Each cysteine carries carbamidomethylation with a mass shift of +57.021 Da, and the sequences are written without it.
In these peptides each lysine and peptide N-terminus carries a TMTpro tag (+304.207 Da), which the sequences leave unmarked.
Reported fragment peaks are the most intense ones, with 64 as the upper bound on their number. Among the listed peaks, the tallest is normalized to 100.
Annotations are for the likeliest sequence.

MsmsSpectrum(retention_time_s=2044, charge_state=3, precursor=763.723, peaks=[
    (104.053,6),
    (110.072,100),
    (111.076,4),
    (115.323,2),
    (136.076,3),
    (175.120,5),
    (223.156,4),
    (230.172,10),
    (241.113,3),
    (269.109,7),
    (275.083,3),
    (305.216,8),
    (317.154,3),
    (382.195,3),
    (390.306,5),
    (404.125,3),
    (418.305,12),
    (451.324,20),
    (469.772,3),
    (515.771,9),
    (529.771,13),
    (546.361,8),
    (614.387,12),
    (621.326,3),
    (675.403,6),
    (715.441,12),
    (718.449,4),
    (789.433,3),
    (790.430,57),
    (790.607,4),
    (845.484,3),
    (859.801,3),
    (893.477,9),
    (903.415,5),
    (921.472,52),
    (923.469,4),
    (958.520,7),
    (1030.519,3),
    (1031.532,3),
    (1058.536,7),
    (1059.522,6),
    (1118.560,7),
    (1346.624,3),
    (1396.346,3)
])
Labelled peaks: 110.072 imm. H; 790.430 b4; 921.472 b5; 451.324 y1; 529.771 b6 2+; 418.305 b1; 614.387 y2; 715.441 y3; 893.477 a5; 546.361 b2; 305.216 cleaved tag; 269.109 internal MH; 1118.560 y6; 958.520 y5; 1058.536 b6; 675.403 b3; 104.053 imm. M; 390.306 a1; 111.076 imm. H 13C; 382.195 internal MHI; 275.083 internal CN; 404.125 internal CNE; 136.076 imm. Y; 241.113 internal MH-CO
Assignment: LQEDMHICNETYK
Assignment confidence: 0.99
Molecular formula: C86[13C]14H159N21[15N]4O31S2 | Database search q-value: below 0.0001 | From protein: cAMP-regulated phosphoprotein 21 (Arpp21, Q9DCB4) | Position in protein: 312-324

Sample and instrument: The origin of the sample is Mus musculus. Recorded for this sample: material: medial prefrontal cortex. Proteolysis was carried out with trypsin. Acquisition instrument: Orbitrap Fusion Lumos.